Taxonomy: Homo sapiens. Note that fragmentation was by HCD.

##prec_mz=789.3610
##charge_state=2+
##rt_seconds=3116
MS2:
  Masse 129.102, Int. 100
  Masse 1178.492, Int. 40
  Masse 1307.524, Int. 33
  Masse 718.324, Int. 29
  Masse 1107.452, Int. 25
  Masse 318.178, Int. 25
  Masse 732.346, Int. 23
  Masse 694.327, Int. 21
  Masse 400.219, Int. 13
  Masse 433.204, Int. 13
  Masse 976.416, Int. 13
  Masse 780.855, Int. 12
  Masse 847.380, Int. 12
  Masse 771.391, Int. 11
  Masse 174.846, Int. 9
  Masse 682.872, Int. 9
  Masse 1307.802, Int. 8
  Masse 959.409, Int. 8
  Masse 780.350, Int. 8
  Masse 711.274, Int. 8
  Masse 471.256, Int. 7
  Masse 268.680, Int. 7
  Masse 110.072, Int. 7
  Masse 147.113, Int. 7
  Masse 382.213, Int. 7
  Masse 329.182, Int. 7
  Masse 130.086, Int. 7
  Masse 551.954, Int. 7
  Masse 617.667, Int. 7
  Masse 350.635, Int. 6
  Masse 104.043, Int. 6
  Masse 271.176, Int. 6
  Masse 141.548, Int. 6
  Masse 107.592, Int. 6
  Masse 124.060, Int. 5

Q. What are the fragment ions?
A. 147.11 is y1, 318.18 is y3, 433.20 is y4, 732.35 is y7, 847.38 is y8, 976.42 is y9, 1107.45 is y10, 1178.49 is y11, 1307.52 is y12, 718.32 is y13++, 271.18 is b3, 400.22 is b4, 471.26 is b5, 129.10 is y1-H2O, 130.09 is y1-NH3, 959.41 is y9-NH3, 382.21 is b4-H2O, 780.35 is parent-H2O++, 780.86 is parent-NH3++, 329.18 is int(AKE)

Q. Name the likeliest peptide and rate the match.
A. AAKEAMEDGEIDGNK
Estimated probability: 0.99